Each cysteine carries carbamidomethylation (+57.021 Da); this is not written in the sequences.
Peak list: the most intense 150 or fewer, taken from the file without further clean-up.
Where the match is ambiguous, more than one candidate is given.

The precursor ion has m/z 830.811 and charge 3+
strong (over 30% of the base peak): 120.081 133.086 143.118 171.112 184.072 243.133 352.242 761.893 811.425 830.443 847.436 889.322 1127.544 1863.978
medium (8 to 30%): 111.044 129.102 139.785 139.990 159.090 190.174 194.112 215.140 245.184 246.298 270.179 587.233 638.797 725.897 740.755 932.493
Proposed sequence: LEPSQDEKSIPLIWGAVLLVGLL, probable, 90%
Explained intensity: 32%
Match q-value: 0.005
Protein: Trem-like transcript 1 protein (TREML1, Q86YW5)
Taxon: Homo sapiens
Observed mass: 2489.411 Da
Residues the ladder does not order: L1-E2, P3-I10, P11-I13, W14-G15, A16-V17, L18-G21
Peaks accounted for: b17+ = 1863.98, b15++ = 847.44, b2+ = 243.13, b10+ = 1127.54, b13++ = 725.90, imm. W = 159.09, a2+ = 215.14, y2+ = 245.18, int. LVG = 270.18, b17++ = 932.49

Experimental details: The biological material was derived from Homo sapiens. The sample: material: serum. Keep in mind that nobody digested this sample with a protease before measuring it. Spectrometer: Q Exactive.